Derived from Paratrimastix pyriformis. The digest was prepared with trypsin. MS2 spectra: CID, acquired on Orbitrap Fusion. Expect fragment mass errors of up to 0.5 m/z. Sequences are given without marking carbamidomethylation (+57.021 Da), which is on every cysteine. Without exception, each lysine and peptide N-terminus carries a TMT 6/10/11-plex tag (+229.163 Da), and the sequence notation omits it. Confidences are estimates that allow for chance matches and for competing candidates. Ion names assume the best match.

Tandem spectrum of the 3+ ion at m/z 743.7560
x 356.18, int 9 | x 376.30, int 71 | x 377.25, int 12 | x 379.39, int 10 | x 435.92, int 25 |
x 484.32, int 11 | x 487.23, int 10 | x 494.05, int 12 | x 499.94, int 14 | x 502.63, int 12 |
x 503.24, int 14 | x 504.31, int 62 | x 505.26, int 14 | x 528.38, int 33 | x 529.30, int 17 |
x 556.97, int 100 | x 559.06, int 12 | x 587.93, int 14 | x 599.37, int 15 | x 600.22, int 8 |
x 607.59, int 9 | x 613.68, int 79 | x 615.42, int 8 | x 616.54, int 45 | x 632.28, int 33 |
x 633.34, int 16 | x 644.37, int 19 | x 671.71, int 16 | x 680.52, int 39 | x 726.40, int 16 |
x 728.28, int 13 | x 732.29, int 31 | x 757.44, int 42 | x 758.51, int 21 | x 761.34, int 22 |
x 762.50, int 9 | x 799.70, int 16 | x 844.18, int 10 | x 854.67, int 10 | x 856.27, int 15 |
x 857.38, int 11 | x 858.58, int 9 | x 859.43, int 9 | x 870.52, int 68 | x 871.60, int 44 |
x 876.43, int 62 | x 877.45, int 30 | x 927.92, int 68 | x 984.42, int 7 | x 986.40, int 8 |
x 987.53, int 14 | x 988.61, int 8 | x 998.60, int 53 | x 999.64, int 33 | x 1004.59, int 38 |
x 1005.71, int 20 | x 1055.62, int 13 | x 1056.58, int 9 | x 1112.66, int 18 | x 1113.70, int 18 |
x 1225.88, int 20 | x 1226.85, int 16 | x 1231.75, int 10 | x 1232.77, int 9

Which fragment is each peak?
y1 +K 376.30
y2 +Q 504.31
y3 +Q 632.28
y4 +E 761.34
y5 +D 876.43
y6 +Q 1004.59
y8^2 +GL 587.93
y9 +G 1231.75
y9^2 616.54
y10^2 +Q 680.52
b4 644.37
b5 +I 757.44
b6 +I 870.52
b7 +Q 998.60
b8 +G 1055.62
b8^2 528.38
b9 +G 1112.66
b9^2 556.97
b10^2 +L 613.68
b13^2 +QDE 799.70
b15^2 +QQ 927.92
y3-NH3 615.42
y5-NH3 859.43
b14-H2O^2 854.67
y1 isotope 377.25
y2 isotope 505.26
y3 isotope 633.34
b5 isotope 758.51
y4 isotope 762.50
b6 isotope 871.60
y5 isotope 877.45
b7 isotope 999.64
y6 isotope 1005.71
b8 isotope 1056.58
y9 isotope 1232.77

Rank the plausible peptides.
1) SLVDIIQGGLQDEQQK - 0.99